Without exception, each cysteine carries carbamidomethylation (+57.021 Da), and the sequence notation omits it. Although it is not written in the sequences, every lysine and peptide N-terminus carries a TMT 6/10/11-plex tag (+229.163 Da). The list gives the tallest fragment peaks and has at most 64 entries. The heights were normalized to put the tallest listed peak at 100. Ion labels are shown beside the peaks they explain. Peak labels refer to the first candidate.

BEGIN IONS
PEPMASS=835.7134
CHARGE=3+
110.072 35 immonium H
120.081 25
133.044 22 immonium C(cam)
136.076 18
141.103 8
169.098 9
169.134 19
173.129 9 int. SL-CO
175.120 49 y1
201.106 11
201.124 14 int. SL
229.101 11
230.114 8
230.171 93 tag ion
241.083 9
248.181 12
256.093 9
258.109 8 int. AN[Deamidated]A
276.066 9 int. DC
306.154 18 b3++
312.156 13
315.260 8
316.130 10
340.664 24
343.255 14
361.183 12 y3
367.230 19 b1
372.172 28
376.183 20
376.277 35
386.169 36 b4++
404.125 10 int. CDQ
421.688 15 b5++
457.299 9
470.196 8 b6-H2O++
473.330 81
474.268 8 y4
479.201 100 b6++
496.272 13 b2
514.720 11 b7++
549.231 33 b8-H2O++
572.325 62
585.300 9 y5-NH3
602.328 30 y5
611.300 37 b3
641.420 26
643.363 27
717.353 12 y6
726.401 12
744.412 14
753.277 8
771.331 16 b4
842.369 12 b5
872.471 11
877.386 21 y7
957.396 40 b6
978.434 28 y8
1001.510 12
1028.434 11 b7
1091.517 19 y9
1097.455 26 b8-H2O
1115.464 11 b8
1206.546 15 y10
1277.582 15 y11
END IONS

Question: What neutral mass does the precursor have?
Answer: It comes to 2504.118 Da, via (m/z − 1.00728) × 3.

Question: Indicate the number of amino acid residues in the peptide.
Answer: Residues: 20.

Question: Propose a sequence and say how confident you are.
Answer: HEDCAN[Deamidated]ASLAN[Deamidated]LTCDQLADR
ID confidence: high
Could also be: none close

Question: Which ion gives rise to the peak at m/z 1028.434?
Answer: The signal at m/z 1028.434 is annotated b7: the first 7 residues (HEDCANA), charge 1+.

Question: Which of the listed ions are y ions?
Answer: y1, y3, y4, y5, y6, y7, y8, y9, y10 and y11.

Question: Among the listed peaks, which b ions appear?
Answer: b1, b2, b3, b4, b5, b6, b7 and b8.